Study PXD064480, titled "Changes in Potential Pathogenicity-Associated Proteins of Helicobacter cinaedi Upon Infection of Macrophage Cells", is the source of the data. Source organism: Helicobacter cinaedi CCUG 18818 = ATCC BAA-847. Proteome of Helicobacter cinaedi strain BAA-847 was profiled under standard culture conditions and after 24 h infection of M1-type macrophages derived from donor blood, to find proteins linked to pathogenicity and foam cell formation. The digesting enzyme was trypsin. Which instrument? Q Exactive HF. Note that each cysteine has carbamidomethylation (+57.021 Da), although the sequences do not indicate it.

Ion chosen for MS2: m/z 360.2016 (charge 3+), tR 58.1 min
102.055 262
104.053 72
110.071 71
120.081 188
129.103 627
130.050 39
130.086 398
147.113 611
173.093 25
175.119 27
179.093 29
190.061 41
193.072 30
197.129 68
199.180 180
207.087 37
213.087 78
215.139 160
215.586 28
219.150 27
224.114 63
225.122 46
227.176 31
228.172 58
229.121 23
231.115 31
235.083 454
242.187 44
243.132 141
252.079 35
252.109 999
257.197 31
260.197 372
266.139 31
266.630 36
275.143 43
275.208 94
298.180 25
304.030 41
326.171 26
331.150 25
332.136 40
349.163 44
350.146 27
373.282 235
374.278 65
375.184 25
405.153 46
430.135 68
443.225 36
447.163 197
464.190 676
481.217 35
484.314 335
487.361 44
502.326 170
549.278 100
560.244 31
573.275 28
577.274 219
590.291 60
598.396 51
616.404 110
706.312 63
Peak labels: 147.11 [y_1], 260.20 [y_2], 373.28 [y_3], 502.33 [y_4], 252.11 [b_2], 349.16 [b_3], 464.19 [b_4], 577.27 [b_5], 706.31 [b_6], 129.10 [y_1-H2O], 130.09 [y_1-NH3], 242.19 [y_2-H2O], 484.31 [y_4-H2O], 235.08 [b_2-NH3], 331.15 [b_3-H2O], 332.14 [b_3-NH3], 447.16 [b_4-NH3], 560.24 [b_5-NH3], 224.11 [a_2], 549.28 [a_5], 199.18 [internal LL-CO], 213.09 [internal PD], 215.14 [internal IE-CO], 225.12 [internal IE-H2O], 227.18 [internal LL], 243.13 [internal IE], 326.17 [internal PDI], 350.15 [internal HPD], 102.06 [imm E], 110.07 [imm H]
Top hit: NHPDIELLK, probability 99%
Mods: none | Chemical formula: C48H79N13O15 | Calculated monoisotopic mass: 1077.5819 Da | Error: +1.0 ppm | Neutral mass: 1077.583 Da